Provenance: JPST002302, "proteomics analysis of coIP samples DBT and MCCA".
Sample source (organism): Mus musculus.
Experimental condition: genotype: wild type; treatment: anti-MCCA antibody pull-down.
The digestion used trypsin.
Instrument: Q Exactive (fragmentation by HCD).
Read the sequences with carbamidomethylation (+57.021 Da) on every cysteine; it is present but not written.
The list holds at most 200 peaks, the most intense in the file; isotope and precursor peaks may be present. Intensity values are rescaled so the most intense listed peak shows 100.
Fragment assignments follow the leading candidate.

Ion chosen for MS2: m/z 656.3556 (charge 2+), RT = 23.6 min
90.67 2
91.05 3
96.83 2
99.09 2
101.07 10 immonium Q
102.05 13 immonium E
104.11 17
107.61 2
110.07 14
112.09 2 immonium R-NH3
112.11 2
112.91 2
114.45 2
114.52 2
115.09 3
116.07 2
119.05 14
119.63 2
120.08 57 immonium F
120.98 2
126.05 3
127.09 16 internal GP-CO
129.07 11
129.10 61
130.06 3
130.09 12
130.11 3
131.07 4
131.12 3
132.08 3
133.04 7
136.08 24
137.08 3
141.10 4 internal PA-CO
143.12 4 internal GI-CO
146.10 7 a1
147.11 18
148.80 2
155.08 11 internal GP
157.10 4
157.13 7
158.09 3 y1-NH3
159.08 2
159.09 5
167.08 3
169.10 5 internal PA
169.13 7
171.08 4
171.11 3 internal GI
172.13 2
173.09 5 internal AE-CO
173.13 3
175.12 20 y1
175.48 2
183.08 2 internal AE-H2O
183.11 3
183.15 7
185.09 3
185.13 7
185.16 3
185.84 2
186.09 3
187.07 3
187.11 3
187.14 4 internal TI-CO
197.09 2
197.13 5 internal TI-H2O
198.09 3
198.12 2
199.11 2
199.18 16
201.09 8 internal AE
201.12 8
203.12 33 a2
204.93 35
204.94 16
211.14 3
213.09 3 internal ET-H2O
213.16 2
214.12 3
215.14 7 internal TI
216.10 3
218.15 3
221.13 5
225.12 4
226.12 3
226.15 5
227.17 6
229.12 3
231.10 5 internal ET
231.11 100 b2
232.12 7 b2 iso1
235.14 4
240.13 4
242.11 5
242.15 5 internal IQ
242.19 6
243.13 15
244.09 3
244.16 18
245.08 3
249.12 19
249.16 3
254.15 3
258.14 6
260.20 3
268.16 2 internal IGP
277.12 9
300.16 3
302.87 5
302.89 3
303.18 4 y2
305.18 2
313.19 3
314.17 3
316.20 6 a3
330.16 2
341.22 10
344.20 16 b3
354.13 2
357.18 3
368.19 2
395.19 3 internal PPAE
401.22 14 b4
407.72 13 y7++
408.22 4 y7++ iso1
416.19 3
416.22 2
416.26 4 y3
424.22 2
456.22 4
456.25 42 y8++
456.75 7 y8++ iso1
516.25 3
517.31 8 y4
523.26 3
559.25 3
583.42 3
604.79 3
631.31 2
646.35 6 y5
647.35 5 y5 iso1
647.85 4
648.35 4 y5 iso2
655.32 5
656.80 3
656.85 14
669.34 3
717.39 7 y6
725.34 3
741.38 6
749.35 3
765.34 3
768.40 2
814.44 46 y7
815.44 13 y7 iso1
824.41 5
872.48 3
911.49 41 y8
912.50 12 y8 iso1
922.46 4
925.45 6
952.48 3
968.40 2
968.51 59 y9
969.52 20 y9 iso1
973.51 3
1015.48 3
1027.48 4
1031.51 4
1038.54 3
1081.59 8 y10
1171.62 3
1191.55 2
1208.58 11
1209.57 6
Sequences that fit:
- (+26)-FGIGPPAETIQR (85%)
Modifications: an acetaldehyde adduct on the N-terminus; Theoretical neutral mass: 1310.6983 Da; Precursor mass error: -1.2 ppm; Share of listed intensity explained: 49%; Bonds covered: 10 of 11; Source protein: Titin (Ttn, A2ASS6); Protein positions: 17780-17791; Precursor neutral mass: 1310.697 Da; Stretches of unproven order: F1-G2